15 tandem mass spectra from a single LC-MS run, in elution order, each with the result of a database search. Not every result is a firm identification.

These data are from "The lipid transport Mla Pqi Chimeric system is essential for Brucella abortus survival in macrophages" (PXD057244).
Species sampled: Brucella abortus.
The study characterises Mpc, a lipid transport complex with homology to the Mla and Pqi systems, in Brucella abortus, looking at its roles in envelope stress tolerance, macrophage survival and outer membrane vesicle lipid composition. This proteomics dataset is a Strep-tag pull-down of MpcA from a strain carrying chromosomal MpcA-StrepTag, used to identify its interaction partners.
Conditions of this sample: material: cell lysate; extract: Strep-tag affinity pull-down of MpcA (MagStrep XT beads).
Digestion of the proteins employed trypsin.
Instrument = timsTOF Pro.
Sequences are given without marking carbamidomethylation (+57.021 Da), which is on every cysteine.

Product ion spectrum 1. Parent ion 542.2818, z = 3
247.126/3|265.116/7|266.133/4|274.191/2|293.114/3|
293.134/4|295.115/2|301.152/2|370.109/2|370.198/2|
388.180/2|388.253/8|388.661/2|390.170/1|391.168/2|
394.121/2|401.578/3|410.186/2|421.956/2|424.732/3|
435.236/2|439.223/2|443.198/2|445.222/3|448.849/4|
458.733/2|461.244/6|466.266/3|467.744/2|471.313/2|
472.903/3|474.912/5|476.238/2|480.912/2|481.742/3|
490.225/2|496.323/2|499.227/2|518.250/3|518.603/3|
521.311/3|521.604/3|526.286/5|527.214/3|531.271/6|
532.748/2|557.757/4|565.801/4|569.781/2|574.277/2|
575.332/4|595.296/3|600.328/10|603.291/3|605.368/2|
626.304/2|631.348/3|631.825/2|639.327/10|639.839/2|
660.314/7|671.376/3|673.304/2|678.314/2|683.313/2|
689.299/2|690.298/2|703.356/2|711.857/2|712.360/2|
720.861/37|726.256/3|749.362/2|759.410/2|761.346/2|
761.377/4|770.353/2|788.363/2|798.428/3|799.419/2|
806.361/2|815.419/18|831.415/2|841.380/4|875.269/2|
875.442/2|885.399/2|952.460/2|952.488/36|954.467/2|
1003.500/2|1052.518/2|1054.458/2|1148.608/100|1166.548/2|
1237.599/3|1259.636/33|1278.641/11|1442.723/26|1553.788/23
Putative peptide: ALYEPVHGSAPDIAGK [0.99]
Monoisotopic mass: 1623.8257 Da; Mass error: -1.3 ppm; Matched intensity: 56%; Order not fixed by the main ion series: G8-S9, P11-D12, I13-K16
Peak labels: [(1148.608, "y_12+"), (720.861, "y_14++"), (952.488, "y_10+"), (1259.636, "y_13-H2O+"), (1553.788, "y_15+"), (815.419, "y_9+"), (600.328, "y_6+"), (639.327, "y_13++"), (388.253, "y_4+"), (526.286, "y_11++"), (565.801, "y_12-H2O++"), (293.114, "int(YE)"), (518.603, "y_15+++"), (671.376, "y_7+"), (1237.599, "b_12+"), (712.360, "y_14-NH3++"), (480.912, "y_14+++"), (711.857, "y_14-H2O++"), (467.744, "y_10-H2O++"), (574.277, "b_5+"), (954.467, "b_9+")]

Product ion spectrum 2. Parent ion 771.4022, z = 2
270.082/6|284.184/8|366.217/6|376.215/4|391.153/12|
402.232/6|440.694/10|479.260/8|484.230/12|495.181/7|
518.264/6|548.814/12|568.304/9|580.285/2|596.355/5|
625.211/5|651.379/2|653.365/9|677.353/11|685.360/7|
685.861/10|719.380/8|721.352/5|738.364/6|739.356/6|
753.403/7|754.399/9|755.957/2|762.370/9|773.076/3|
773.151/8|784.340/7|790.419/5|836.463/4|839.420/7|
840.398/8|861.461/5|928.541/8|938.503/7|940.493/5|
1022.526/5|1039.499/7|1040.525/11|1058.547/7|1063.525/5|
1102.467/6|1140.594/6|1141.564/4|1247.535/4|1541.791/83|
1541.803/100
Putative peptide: ATTKTTVTGVEMFR [0.90]
Monoisotopic mass: 1540.7919 Da; Mass error: -1.3 ppm; Matched intensity: 28%; Order not fixed by the main ion series: A1-T2, T3-K4, T5-V7, V10-R14
Peak labels: [(1541.803, "p+"), (685.861, "y_12++ isotope"), (685.360, "y_12++"), (839.420, "y_7+"), (738.364, "y_6+"), (1140.594, "y_10+"), (402.232, "b_4+"), (861.461, "b_9+")]

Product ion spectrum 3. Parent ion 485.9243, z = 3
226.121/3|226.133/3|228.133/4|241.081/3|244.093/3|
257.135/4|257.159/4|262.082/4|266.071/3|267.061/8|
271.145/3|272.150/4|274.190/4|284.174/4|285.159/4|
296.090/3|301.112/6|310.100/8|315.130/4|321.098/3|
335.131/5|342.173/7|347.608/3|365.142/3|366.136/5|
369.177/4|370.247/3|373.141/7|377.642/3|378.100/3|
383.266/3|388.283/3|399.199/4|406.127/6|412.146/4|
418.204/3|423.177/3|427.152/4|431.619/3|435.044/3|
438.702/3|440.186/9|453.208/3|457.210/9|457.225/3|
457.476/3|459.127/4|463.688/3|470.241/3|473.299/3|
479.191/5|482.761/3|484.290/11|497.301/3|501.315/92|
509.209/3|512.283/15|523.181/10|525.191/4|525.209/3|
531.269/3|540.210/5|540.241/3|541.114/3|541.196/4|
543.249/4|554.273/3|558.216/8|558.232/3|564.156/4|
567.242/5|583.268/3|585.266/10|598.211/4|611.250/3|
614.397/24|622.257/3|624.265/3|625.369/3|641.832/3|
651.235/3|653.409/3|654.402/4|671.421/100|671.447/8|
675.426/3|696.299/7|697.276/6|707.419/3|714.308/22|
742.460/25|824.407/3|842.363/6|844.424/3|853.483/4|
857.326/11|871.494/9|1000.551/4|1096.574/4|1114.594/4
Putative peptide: GVNADQEAGINIVR [0.99]
Monoisotopic mass: 1454.7478 Da; Mass error: +2.3 ppm; Matched intensity: 57%; Order not fixed by the main ion series: G1-N3, N11-I12, V13-R14
Peak labels: [(671.421, "y_6+"), (501.315, "y_4+"), (742.460, "y_7+"), (614.397, "y_5+"), (714.308, "b_7+"), (484.290, "y_4-NH3+"), (585.266, "b_6+"), (457.210, "b_5+"), (440.186, "b_5-NH3+"), (871.494, "y_8+"), (342.173, "b_4+"), (696.299, "b_7-H2O+"), (697.276, "b_7-NH3+"), (842.363, "b_9+"), (567.242, "b_6-H2O+"), (257.159, "y_2-NH3+"), (228.133, "int(IN)"), (274.190, "y_2+"), (1096.574, "y_10-H2O+"), (1114.594, "y_10+"), (315.130, "int(ADQ)"), (853.483, "y_8-H2O+"), (285.159, "int(VNA)"), (654.402, "y_6-NH3+"), (641.832, "y_12-NH3++"), (370.247, "y_3-NH3+"), (244.093, "int(DQ)"), (271.145, "b_3+")]

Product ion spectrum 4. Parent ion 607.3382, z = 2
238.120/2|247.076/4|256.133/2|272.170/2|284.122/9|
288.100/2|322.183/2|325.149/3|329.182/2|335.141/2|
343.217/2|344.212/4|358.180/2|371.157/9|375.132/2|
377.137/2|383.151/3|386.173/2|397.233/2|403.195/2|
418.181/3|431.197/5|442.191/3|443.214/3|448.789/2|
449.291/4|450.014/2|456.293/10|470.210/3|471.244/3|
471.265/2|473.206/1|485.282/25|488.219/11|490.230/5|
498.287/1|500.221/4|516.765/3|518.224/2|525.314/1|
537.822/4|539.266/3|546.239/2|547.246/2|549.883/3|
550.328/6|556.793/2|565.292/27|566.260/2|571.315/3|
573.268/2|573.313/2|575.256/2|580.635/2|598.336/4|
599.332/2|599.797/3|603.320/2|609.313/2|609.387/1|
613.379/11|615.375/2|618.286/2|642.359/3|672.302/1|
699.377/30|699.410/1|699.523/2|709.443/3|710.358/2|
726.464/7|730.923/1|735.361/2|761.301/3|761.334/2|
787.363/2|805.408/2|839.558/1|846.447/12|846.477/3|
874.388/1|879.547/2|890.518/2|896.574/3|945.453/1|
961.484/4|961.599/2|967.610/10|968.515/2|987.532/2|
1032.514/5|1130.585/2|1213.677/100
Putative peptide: DMAGLLKPAAAR [0.99]
Monoisotopic mass: 1212.6649 Da; Mass error: -2.5 ppm; Matched intensity: 41%; Order not fixed by the main ion series: D1-M2, P8-A10, A11-R12
Peak labels: [(1213.677, "p+"), (485.282, "y_5+"), (613.379, "y_6+"), (488.219, "b_5+"), (967.610, "y_10+"), (726.464, "y_7+"), (598.336, "p-H2O++"), (247.076, "b_2+"), (896.574, "y_9+"), (470.210, "b_5-H2O+"), (709.443, "y_7-NH3+"), (448.789, "y_9++"), (968.515, "b_10+"), (879.547, "y_9-NH3+"), (375.132, "b_4+"), (839.558, "y_8+")]

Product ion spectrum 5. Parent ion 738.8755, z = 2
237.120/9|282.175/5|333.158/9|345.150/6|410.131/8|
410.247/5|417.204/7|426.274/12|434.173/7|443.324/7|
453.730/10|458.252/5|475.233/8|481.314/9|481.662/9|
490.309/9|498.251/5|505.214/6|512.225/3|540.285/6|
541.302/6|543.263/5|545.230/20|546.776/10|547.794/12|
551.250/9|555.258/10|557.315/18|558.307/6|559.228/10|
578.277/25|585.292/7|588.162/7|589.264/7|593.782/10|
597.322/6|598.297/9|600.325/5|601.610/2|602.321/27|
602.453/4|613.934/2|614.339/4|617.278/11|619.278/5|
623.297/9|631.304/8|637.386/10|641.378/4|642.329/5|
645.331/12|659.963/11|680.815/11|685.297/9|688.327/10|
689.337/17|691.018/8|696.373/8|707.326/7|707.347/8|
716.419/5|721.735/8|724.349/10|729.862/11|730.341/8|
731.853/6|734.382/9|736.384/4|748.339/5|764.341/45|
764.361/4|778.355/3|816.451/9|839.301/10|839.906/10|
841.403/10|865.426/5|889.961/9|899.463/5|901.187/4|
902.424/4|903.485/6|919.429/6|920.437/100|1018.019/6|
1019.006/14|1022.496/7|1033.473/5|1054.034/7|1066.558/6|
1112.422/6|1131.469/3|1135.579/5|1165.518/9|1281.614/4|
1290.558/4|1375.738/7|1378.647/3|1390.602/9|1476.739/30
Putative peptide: VVLNMGVGEATGDSK [0.99]
Monoisotopic mass: 1475.7290 Da; Mass error: +5.0 ppm; Matched intensity: 34%; Order not fixed by the main ion series: V2-L3, A10-K15
Peak labels: [(920.437, "y_10+"), (764.341, "y_8+"), (1476.739, "p+"), (578.277, "y_6+"), (557.315, "b_5+"), (689.337, "y_14++"), (426.274, "b_4+"), (680.815, "y_14-NH3++"), (729.862, "p-H2O++"), (1165.518, "y_12+"), (696.373, "b_7-NH3+"), (707.326, "y_7+"), (540.285, "b_5-NH3+"), (899.463, "b_9+"), (1033.473, "y_11-H2O+"), (902.424, "y_10-H2O+"), (614.339, "b_6+")]

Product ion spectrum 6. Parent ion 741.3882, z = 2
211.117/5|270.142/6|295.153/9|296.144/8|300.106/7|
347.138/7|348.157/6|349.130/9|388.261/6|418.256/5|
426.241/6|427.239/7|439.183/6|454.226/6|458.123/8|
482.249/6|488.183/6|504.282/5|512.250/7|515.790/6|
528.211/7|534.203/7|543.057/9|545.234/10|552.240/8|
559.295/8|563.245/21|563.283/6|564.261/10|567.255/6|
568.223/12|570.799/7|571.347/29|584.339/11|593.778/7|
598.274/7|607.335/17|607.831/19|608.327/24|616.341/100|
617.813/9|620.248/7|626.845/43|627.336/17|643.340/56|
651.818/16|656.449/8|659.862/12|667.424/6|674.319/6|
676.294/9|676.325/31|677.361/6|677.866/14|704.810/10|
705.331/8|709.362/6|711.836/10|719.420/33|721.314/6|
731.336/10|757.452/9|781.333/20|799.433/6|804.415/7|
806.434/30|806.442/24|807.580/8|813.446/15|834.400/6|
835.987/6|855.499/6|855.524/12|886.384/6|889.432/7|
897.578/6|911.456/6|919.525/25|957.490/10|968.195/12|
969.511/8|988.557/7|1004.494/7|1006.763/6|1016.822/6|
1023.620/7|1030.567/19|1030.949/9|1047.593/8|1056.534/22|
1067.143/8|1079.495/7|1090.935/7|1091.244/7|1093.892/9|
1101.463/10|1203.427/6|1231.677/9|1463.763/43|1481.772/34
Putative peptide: YSPSQISAM(ox)ILQK [0.99]
Monoisotopic mass: 1480.7596 Da; Mass error: +1.5 ppm; Matched intensity: 33%; Order not fixed by the main ion series: M9-I10, L11-K13
Peak labels: [(616.341, "y_11++"), (1481.772, "p+"), (719.420, "y_6+"), (676.325, "b_6+"), (919.525, "y_8+"), (806.442, "y_7+"), (563.245, "b_5+"), (607.831, "y_11-NH3++"), (1030.567, "y_9-NH3+"), (607.335, "y_11-H2O++"), (659.862, "y_12++"), (584.339, "y_11-CH4SO++"), (545.234, "b_5-H2O+"), (1231.677, "y_11+"), (1047.593, "y_9+"), (559.295, "y_10-NH3++"), (348.157, "b_3+"), (388.261, "y_3+"), (834.400, "b_8+"), (515.790, "y_9-NH3++")]

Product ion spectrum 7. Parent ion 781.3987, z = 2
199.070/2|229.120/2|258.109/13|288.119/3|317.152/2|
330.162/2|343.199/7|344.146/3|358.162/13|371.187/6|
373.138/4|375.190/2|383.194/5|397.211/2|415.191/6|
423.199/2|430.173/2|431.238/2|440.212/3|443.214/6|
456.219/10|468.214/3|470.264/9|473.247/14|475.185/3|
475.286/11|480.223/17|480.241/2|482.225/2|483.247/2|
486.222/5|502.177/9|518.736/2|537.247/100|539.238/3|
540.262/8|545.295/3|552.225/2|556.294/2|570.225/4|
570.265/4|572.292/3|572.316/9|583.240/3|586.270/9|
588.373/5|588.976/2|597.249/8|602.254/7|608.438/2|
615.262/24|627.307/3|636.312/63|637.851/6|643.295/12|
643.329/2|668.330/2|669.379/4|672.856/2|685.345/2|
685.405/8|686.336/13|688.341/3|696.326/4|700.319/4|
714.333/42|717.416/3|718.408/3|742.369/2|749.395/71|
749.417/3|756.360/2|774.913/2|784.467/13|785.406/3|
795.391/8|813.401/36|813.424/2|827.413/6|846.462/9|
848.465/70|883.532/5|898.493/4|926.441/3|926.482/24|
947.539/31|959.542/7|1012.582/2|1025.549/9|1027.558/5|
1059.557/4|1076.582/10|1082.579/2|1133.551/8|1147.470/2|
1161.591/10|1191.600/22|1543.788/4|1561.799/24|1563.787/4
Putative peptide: AGEIDEVVLVGGM(ox)TR [0.99]
Monoisotopic mass: 1560.7818 Da; Mass error: +0.7 ppm; Matched intensity: 69%; Order not fixed by the main ion series: A1-E3, M13-R15
Peak labels: [(537.247, "y_5+"), (749.395, "y_7+"), (848.465, "y_8+"), (636.312, "y_6+"), (714.333, "b_7+"), (813.401, "b_8+"), (947.539, "y_9+"), (615.262, "b_6+"), (926.482, "b_9+"), (1191.600, "y_11+"), (480.223, "y_4+"), (473.247, "y_5-CH4SO+"), (784.467, "y_8-CH4SO+"), (358.162, "int(EID)"), (258.109, "b_3+"), (686.336, "a_7+"), (1076.582, "y_10+"), (1025.549, "b_10+"), (572.316, "y_6-CH4SO+"), (597.249, "b_6-H2O+"), (795.391, "b_8-H2O+"), (343.199, "a_4+"), (443.214, "int(DEVV)"), (371.187, "b_4+"), (883.532, "y_9-CH4SO+"), (486.222, "b_5+"), (898.493, "a_9+"), (696.326, "b_7-H2O+"), (1059.557, "y_10-NH3+"), (344.146, "int(DEV)"), (468.214, "b_5-H2O+"), (785.406, "a_8+"), (229.120, "int(ID)"), (1082.579, "b_11+"), (1012.582, "y_10-CH4SO+"), (423.199, "y_3+")]

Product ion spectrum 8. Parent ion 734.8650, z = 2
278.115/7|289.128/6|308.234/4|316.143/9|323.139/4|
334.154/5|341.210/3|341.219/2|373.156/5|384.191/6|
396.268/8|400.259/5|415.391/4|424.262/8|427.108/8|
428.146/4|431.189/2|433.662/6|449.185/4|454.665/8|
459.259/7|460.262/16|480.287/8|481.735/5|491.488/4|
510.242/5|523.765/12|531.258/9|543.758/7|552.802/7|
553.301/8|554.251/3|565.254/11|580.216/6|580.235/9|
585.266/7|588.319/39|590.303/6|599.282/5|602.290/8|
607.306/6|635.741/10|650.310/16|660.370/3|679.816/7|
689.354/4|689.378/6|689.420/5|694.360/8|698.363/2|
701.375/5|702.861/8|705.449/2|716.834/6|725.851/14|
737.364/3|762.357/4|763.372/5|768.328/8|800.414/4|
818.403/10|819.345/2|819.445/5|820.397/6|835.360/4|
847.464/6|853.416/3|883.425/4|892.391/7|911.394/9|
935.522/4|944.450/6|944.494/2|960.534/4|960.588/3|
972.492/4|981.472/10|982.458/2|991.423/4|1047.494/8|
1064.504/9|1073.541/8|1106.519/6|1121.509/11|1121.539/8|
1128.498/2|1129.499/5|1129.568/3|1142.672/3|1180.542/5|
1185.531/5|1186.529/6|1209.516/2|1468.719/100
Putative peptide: LGIGM(ox)YETPTGWK [0.90]
Monoisotopic mass: 1467.7068 Da; Mass error: +5.9 ppm; Matched intensity: 31%; Order not fixed by the main ion series: L1-I3, P9-K13
Peak labels: [(1468.719, "p+"), (588.319, "y_5+"), (725.851, "p-H2O++"), (981.472, "y_8+"), (818.403, "y_7+"), (1064.504, "y_9-CH4SO+"), (702.861, "p-CH4SO++"), (1186.529, "y_10+ isotope"), (1185.531, "y_10+"), (689.354, "y_6+"), (762.357, "b_7-H2O+"), (1128.498, "y_9+"), (341.219, "b_4+")]

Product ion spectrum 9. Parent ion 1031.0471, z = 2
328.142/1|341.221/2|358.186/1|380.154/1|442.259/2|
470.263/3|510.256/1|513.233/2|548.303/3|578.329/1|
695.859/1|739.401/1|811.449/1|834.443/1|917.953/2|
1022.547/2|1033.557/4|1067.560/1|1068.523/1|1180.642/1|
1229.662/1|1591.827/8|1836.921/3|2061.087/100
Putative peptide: IINEPTAAALAYGLDKSEGK [0.90]
Monoisotopic mass: 2060.0790 Da; Mass error: +0.3 ppm; Matched intensity: 84%; Order not fixed by the main ion series: P5-A7, L10-D15, K16-K20
Peak labels: [(2061.087, "p+"), (1591.827, "y_16+"), (470.263, "b_4+"), (548.303, "y_5+"), (1022.547, "p-NH3++"), (341.221, "b_3+"), (917.953, "y_18++"), (1180.642, "y_11+"), (739.401, "b_7+")]

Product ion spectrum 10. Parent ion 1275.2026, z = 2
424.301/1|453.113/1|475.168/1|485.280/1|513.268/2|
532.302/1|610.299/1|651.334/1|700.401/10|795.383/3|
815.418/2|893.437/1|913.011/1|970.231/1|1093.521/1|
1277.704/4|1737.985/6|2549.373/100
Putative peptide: LGNLDNVSPPPPPAPVNAVPAGTVQK [0.60]
Peak labels: [(2549.373, "p+"), (700.401, "y_7+"), (513.268, "b_5+"), (532.302, "y_5+"), (893.437, "b_9-NH3+")]

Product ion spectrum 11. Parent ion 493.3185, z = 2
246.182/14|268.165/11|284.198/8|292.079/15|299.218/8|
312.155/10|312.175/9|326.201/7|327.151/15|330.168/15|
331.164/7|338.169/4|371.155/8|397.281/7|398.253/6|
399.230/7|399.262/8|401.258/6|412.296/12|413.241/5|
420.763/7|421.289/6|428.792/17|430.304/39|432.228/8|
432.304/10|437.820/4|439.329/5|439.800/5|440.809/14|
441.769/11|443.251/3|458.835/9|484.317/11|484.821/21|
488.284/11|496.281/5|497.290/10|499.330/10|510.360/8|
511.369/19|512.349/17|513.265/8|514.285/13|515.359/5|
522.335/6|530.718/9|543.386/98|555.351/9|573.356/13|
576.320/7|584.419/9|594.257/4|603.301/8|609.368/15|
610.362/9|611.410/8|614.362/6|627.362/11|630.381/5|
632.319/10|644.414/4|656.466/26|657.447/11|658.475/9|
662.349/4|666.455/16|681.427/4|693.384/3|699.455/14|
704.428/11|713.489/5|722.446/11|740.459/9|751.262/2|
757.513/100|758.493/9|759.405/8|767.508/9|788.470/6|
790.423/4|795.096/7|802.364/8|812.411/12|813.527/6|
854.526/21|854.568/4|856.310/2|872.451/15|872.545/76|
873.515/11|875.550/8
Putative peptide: LDTLIALVK [0.99]
Monoisotopic mass: 984.6219 Da; Mass error: +0.5 ppm; Matched intensity: 44%; Order not fixed by the main ion series: V8-K9
Peak labels: [(757.513, "y_7+"), (543.386, "y_5+"), (872.545, "y_8+"), (430.304, "y_4+"), (656.466, "y_6+"), (854.526, "y_8-H2O+"), (330.168, "b_3+"), (609.368, "b_6-H2O+"), (246.182, "y_2+"), (412.296, "y_4-H2O+"), (722.446, "b_7-H2O+"), (484.317, "p-H2O++"), (627.362, "b_6+"), (312.155, "b_3-H2O+"), (740.459, "b_7+"), (399.262, "int(TLIA)"), (284.198, "int(ALV)"), (397.281, "int(IALV)"), (443.251, "b_4+")]

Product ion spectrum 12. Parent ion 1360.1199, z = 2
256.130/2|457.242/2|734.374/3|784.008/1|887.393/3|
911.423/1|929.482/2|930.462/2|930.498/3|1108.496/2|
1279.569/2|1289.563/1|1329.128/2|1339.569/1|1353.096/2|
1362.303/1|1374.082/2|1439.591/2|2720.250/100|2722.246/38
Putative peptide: ATIGNM(ox)GPEYGATCGFFPVDQETLK [0.60]
Peak labels: [(887.393, "b_9+"), (457.242, "b_5+"), (929.482, "y_8+"), (1439.591, "b_14+"), (1279.569, "b_13+")]

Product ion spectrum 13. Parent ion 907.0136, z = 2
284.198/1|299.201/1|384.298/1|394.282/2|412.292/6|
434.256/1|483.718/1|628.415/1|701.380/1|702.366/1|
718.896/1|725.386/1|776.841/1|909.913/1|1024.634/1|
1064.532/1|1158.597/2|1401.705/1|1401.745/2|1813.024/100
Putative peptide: KGLLPFPAINVNDSVTK [0.60]
Peak labels: [(1813.024, "p+"), (412.292, "b_4+"), (1401.745, "y_13+"), (394.282, "b_4-H2O+"), (384.298, "a_4+"), (434.256, "y_4+"), (701.380, "y_13++"), (725.386, "b_14-NH3++")]

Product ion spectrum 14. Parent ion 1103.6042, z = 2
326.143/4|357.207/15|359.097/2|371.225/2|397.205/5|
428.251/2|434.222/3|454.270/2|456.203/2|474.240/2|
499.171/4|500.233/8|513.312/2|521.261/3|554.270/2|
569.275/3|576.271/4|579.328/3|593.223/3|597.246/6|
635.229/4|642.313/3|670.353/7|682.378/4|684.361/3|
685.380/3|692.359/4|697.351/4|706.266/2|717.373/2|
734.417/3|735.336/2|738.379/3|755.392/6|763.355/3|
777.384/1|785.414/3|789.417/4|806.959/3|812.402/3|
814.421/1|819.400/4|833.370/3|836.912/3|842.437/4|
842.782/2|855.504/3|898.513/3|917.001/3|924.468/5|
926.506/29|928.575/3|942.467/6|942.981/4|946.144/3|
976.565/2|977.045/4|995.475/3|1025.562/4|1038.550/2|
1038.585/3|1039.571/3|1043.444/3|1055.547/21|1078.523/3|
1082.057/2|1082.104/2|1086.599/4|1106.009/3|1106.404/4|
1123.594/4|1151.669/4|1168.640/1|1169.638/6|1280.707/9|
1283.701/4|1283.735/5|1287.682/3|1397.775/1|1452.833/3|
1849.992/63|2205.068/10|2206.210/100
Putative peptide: AAITPETAGILLEPIQGEGGLR [0.90]
Monoisotopic mass: 2205.2005 Da; Mass error: -3.0 ppm; Matched intensity: 53%; Order not fixed by the main ion series: A1-T4, E6-T7, P14-R22
Peak labels: [(2206.210, "p+"), (1849.992, "y_18+"), (926.506, "y_9+"), (1055.547, "y_10+"), (357.207, "b_4+"), (1280.707, "b_13+"), (755.392, "b_8+"), (1151.669, "b_12+"), (917.001, "y_18-NH3++"), (812.402, "b_9+"), (684.361, "b_7+"), (1038.585, "b_11+"), (454.270, "b_5+"), (1168.640, "y_11+")]

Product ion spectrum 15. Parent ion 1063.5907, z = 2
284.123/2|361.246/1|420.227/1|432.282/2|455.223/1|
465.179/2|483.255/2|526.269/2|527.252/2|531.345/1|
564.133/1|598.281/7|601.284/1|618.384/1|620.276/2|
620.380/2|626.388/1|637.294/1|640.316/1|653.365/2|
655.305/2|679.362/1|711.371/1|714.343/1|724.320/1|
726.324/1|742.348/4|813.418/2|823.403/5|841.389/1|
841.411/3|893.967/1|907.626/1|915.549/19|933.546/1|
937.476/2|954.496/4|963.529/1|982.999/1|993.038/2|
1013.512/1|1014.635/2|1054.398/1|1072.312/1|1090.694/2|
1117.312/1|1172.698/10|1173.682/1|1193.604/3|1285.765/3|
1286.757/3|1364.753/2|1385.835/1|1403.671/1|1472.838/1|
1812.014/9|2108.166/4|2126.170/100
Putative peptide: VTNPADGSVIGTVPSLSVATIK [0.99]
Monoisotopic mass: 2125.1630 Da; Mass error: +1.8 ppm; Matched intensity: 80%; Order not fixed by the main ion series: V1-T2, P4-A5, G11-T12, P14-L16, T20-K22
Peak labels: [(2126.170, "p+"), (915.549, "y_9+"), (1172.698, "y_12+"), (1812.014, "y_19+"), (598.281, "b_6+"), (823.403, "b_9-H2O+"), (954.496, "b_10+"), (742.348, "b_8+"), (1286.757, "y_13+ isotope"), (1285.765, "y_13+"), (1193.604, "b_13-H2O+"), (841.411, "b_9+"), (655.305, "b_7+"), (483.255, "b_5+"), (432.282, "y_4+"), (1014.635, "y_10+"), (937.476, "b_10-NH3+"), (284.123, "int(PAD)"), (361.246, "y_3+"), (531.345, "y_5+"), (963.529, "y_20++"), (637.294, "b_7-H2O+"), (724.320, "b_8-H2O+"), (618.384, "y_6+"), (714.343, "a_8+")]